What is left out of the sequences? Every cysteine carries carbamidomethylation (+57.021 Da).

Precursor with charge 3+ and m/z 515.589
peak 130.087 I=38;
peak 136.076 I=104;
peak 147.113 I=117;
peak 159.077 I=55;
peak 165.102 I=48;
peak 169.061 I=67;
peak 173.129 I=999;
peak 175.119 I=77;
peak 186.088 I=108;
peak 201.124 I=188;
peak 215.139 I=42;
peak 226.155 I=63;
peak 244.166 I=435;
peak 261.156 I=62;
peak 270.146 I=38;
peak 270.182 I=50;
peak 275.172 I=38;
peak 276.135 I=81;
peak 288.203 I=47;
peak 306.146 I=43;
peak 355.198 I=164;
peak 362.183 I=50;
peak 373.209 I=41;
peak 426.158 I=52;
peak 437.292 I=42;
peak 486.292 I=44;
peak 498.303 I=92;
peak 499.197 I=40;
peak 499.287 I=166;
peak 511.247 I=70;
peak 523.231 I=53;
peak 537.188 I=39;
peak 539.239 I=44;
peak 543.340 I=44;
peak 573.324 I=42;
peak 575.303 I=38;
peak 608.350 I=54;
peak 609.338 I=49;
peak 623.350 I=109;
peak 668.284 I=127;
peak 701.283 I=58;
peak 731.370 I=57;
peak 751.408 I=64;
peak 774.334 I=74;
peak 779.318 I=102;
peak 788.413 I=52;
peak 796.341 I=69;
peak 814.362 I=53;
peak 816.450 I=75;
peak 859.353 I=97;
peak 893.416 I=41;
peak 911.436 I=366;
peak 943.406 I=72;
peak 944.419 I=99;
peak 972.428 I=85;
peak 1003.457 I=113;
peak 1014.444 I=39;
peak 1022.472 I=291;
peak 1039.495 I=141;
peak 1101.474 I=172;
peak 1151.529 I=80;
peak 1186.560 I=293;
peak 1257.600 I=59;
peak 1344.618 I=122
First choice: SLSAFQCQHIEPK 99%
Elemental formula: C67H105N19O21S
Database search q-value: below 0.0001
Protein match: Uncharacterized protein (g.42291, A0A1B6FCV9)
Position in protein: 245-257
Fragment assignments:
peak 130.087 I=38 y1-NH3;
peak 136.076 I=104 ?;
peak 147.113 I=117 y1;
peak 159.077 I=55 internal SA;
peak 165.102 I=48 ?;
peak 169.061 I=67 ?;
peak 173.129 I=999 a2;
peak 175.119 I=77 ?;
peak 186.088 I=108 ?;
peak 201.124 I=188 b2;
peak 215.139 I=42 ?;
peak 226.155 I=63 y2-H2O;
peak 244.166 I=435 y2;
peak 261.156 I=62 ?;
peak 270.146 I=38 b3-H2O;
peak 270.182 I=50 ?;
peak 275.172 I=38 ?;
peak 276.135 I=81 internal FQ;
peak 288.203 I=47 ?;
peak 306.146 I=43 internal SAF;
peak 355.198 I=164 y3-H2O;
peak 362.183 I=50 ?;
peak 373.209 I=41 y3;
peak 426.158 I=52 internal CQH;
peak 437.292 I=42 ?;
peak 486.292 I=44 y4;
peak 498.303 I=92 ?;
peak 499.197 I=40 ?;
peak 499.287 I=166 ?;
peak 511.247 I=70 y8-H2O++;
peak 523.231 I=53 ?;
peak 537.188 I=39 ?;
peak 539.239 I=44 internal CQHI;
peak 543.340 I=44 ?;
peak 573.324 I=42 ?;
peak 575.303 I=38 ?;
peak 608.350 I=54 ?;
peak 609.338 I=49 ?;
peak 623.350 I=109 y5;
peak 668.284 I=127 ?;
peak 701.283 I=58 ?;
peak 731.370 I=57 ?;
peak 751.408 I=64 y6;
peak 774.334 I=74 ?;
peak 779.318 I=102 ?;
peak 788.413 I=52 ?;
peak 796.341 I=69 ?;
peak 814.362 I=53 ?;
peak 816.450 I=75 ?;
peak 859.353 I=97 ?;
peak 893.416 I=41 y7-H2O;
peak 911.436 I=366 y7;
peak 943.406 I=72 ?;
peak 944.419 I=99 ?;
peak 972.428 I=85 ?;
peak 1003.457 I=113 ?;
peak 1014.444 I=39 ?;
peak 1022.472 I=291 y8-NH3;
peak 1039.495 I=141 y8;
peak 1101.474 I=172 ?;
peak 1151.529 I=80 ?;
peak 1186.560 I=293 y9;
peak 1257.600 I=59 y10;
peak 1344.618 I=122 y11

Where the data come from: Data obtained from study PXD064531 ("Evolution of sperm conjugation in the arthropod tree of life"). Conditions of this sample: organism: Cuerna striata; material: spermatostyles (pooled from several males); extract: SDS-PAGE gel slice, in-gel tryptic digest; fraction: gel slice 2. The proteins had been digested by trypsin. Data acquired on Orbitrap Fusion Lumos.